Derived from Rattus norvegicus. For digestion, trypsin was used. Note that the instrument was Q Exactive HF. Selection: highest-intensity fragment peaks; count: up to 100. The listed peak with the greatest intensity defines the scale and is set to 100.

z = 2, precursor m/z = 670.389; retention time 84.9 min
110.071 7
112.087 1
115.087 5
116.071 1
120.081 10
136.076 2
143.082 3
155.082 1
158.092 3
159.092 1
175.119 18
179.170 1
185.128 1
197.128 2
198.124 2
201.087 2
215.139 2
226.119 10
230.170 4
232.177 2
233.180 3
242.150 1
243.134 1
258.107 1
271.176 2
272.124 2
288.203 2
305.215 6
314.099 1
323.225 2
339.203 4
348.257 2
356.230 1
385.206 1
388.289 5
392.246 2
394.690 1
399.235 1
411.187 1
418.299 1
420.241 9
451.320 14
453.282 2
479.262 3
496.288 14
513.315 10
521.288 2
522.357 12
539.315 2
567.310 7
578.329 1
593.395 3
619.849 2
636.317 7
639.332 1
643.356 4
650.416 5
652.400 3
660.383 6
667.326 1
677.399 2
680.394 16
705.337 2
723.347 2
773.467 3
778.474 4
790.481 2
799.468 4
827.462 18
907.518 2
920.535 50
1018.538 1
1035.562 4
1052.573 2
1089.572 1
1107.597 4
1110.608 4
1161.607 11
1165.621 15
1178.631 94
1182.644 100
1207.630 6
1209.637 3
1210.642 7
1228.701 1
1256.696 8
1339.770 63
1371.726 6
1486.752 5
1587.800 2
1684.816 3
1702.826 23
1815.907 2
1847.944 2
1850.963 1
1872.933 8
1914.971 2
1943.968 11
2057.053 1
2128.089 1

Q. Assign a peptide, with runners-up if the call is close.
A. (tmtpro)-DFLFPQLR, probability 99%

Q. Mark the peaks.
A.
m/z 112.087: R-NH3 immonium
m/z 120.081: F immonium
m/z 158.092: y1-NH3
m/z 175.119: y1
m/z 271.176: y2-NH3
m/z 288.203: y2
m/z 305.215: intact tag
m/z 339.203: int PQL
m/z 392.246: a1
m/z 399.235: y3-NH3
m/z 420.241: b1
m/z 496.288: y4-NH3
m/z 513.315: y4
m/z 539.315: a2
m/z 567.310: b2
m/z 643.356: y5-NH3
m/z 652.400: a3
m/z 660.383: y5
m/z 680.394: b3
m/z 773.467: y6
m/z 799.468: a4
m/z 827.462: b4
m/z 920.535: y7
m/z 1052.573: b6
m/z 1339.770: parent